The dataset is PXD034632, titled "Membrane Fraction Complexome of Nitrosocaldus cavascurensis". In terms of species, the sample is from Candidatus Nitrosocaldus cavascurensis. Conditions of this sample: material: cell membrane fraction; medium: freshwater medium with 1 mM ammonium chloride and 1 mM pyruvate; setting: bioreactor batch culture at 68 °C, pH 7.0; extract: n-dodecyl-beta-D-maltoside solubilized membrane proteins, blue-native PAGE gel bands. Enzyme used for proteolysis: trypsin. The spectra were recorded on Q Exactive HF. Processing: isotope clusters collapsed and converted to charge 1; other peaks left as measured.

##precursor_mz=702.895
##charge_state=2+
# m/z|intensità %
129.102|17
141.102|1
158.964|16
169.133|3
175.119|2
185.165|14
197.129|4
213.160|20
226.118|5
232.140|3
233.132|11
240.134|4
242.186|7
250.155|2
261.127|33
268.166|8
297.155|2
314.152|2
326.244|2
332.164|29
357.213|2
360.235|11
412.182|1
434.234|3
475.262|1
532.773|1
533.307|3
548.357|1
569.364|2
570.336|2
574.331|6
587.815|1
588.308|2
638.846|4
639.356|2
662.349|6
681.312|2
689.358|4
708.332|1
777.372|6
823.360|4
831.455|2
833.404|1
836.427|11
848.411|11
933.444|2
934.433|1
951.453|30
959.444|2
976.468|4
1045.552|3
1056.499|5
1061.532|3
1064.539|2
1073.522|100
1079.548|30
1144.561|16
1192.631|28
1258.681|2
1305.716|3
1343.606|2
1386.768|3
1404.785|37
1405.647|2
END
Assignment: VIIKDFDVDGRK
P(correct): 99%
Lower-ranked matches: none close
Chemical formula: C63H105N17O19 | Calculated mass: 1403.7773 Da | Share of listed intensity explained: 42% | Measured neutral mass: 1403.775 Da | Order not shown by the fragments: G10-R11
Explained peaks:
m/z 360.235: y3
m/z 475.262: y4
m/z 574.331: y5
m/z 689.358: y6
m/z 836.427: y7
m/z 951.453: y8
m/z 1079.548: y9
m/z 1192.631: y10
m/z 1305.716: y11
m/z 213.160: b2
m/z 326.244: b3
m/z 569.364: b5
m/z 831.455: b7
m/z 1045.552: b9
m/z 1258.681: b11
m/z 129.102: y1-H2O
m/z 933.444: y8-H2O
m/z 934.433: y8-NH3
m/z 1061.532: y9-H2O
m/z 587.815: y10-H2O++
m/z 588.308: y10-NH3++
m/z 185.165: a2
m/z 1404.785: p
m/z 357.213: internal-IKD